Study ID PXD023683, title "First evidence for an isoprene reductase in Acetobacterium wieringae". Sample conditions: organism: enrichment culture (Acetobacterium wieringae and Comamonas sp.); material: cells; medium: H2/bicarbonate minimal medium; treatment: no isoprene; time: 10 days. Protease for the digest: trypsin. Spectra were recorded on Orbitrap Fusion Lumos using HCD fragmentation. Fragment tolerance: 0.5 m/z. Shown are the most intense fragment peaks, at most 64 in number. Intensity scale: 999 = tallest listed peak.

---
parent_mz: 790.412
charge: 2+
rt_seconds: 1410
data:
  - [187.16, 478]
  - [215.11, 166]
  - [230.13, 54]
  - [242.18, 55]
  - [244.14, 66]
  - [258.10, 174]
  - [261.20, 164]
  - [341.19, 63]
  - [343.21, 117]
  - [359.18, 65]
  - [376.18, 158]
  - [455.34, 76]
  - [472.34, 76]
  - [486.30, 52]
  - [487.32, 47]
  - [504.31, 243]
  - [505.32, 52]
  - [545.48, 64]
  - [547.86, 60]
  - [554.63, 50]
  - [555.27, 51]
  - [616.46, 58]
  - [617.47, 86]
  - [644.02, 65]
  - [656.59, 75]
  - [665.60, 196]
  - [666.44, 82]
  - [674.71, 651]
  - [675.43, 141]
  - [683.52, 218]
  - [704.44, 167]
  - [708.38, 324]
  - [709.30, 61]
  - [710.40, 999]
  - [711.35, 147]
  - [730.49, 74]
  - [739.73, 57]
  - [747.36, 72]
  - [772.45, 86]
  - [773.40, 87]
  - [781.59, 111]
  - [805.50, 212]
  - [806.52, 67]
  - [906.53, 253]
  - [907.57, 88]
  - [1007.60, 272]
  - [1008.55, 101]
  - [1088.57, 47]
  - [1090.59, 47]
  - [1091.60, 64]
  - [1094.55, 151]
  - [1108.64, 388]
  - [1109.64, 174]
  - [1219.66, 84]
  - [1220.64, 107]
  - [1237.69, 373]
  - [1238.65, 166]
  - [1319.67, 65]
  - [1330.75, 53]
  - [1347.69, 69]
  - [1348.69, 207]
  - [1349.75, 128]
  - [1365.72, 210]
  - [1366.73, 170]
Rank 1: TIQETTTTSIKDNK
Posterior probability: 99%
Next best: nothing close
Chemical formula: C65H114N18O27 | Theoretical neutral mass: 1578.8101 Da | Matched intensity: 63% | Precursor neutral mass: 1578.809 Da | Residues whose order the peaks leave open: T1-I2, N13-K14
Marked peaks: 187.16 (a2) | 1108.64 (y10) | 1237.69 (y11) | 708.38 (b13-H2O++) | 1007.60 (y9) | 906.53 (y8) | 504.31 (y4) | 683.52 (y12++) | 805.50 (y7) | 1365.72 (y12) | 1348.69 (y12-NH3) | 1109.64 (y10 13C) | 1366.73 (y12 13C) | 704.44 (y6) | 215.11 (b2) | 1238.65 (y11 13C) | 261.20 (y2) | 376.18 (y3) | 1349.75 (y12-NH3 13C) | 343.21 (b3) | 781.59 (precursor-H2O++) | 1220.64 (y11-NH3) | 1008.55 (y9 13C) | 907.57 (y8 13C) | 617.47 (y5) | 1219.66 (y11-H2O) | 472.34 (b4) | 455.34 (b4-NH3) | 747.36 (a7) | 1347.69 (y12-H2O) | 806.52 (y7 13C) | 244.14 (y2-NH3) | 359.18 (y3-NH3) | 1319.67 (b12) | 545.48 (a5) | 1091.60 (y10-NH3) | 505.32 (y4 13C) | 486.30 (y4-H2O) | 555.27 (b5-H2O) | 1090.59 (y10-H2O)